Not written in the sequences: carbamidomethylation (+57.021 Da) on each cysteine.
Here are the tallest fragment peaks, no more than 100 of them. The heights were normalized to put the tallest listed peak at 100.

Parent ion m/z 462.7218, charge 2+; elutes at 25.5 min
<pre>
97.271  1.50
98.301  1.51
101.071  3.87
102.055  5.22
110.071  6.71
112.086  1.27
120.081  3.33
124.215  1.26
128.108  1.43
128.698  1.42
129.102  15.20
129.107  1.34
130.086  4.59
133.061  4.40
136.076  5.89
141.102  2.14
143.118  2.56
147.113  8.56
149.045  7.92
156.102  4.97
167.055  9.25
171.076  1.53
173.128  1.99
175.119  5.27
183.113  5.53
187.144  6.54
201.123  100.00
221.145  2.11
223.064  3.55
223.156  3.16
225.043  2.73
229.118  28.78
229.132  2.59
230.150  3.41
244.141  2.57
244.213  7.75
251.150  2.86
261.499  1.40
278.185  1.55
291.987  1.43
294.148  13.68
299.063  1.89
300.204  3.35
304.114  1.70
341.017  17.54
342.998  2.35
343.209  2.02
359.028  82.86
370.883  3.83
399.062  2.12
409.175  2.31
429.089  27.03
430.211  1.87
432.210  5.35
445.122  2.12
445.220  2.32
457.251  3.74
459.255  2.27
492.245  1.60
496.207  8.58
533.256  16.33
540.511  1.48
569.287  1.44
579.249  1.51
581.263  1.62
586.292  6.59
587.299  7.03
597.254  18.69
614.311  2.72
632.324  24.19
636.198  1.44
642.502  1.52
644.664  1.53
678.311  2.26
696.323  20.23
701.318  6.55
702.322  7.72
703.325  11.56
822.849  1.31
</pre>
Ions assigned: y1-H2O (129.102); y1-NH3 (130.086); y1 (147.113); a2 (201.123); b2 (229.118); y2-CH4SO (230.150); y2 (294.148); int(TSD) (304.114); y3 (409.175); y4-CH4SO (432.210); y4 (496.207); y5-CH4SO (533.256); y5-H2O (579.249); y5 (597.254); y6-CH4SO (632.324); y6-H2O (678.311); y6 (696.323)
Hits:
#1 DIVTSDM[Oxidation]K (99%)
Modified residues: oxidation on M7; Chemical formula: C37H65N9O16S; Error: +2.2 ppm; Explained intensity: 46%; Cleavages seen: 6 of 7; Neutral mass: 923.429 Da

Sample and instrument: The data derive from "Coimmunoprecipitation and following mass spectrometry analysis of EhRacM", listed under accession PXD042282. In terms of species, the sample is from Entamoeba histolytica HM-1:IMSS. Recorded for this sample: strain: HM-1:IMSS; material: trophozoites; genotype: empty vector (pEhEx-HA mock); treatment: DSP crosslinking; medium: BIS medium; extract: anti-HA co-immunoprecipitation eluate. Proteins were subjected to digestion with trypsin. Data acquired on Orbitrap Fusion Lumos.